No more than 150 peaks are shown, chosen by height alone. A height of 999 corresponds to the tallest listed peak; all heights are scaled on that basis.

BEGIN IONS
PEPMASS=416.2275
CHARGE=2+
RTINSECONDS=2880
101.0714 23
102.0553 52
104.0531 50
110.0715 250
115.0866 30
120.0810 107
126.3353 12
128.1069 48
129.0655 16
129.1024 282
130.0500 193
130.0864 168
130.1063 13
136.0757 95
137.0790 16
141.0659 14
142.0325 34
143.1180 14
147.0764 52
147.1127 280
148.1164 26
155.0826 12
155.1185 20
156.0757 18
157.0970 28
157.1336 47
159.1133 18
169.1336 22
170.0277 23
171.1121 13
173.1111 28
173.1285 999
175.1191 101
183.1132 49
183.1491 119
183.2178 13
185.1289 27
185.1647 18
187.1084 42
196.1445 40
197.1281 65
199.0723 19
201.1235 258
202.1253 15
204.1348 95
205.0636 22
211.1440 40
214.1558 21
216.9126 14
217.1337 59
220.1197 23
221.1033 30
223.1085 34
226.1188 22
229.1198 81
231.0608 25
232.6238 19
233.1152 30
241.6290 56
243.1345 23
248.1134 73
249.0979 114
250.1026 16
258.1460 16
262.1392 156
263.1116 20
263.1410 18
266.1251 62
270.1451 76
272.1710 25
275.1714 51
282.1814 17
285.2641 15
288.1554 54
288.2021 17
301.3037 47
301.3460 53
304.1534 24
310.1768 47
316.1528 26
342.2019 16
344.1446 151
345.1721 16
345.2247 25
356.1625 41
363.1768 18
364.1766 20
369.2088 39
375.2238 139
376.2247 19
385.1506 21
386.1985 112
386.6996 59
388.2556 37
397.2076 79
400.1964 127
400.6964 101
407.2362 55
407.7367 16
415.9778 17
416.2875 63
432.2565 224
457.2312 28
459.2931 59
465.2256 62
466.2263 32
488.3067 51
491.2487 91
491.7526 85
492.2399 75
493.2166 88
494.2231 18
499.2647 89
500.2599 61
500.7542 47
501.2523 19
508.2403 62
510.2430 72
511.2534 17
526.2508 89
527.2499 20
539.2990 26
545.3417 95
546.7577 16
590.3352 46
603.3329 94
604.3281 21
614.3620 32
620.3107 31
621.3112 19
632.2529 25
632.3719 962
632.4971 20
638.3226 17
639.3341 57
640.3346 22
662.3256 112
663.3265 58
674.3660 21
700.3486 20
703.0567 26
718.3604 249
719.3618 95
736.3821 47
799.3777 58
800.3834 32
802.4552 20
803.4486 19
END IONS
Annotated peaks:
147.1127: y1
262.1392: y2
375.2238: y3
488.3067: y4
603.3329: y5
718.3604: y6
229.1198: b2
344.1446: b3
457.2312: b4
129.1024: y1-18
130.0864: y1-17
700.3486: y6-18
201.1235: a2
316.1528: a3
130.1063: y1-18 13C
148.1164: y1 13C
202.1253: a2 13C
263.1410: y2 13C
376.2247: y3 13C
719.3618: y6 13C
Proposed sequence: IDDILDK
Probability correct: 65%
Close rivals: IDDLIDK (35%)
Neutral mass: 830.440 Da

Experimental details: The sample material stems from Mus musculus. Experimental condition: strain: C57BL/10J; extract: SDS lysate, MED FASP LysC and trypsin digest. Peptides were generated by digestion with trypsin. Mass spectrometer: Q Exactive HF. Fragmentation method: HCD.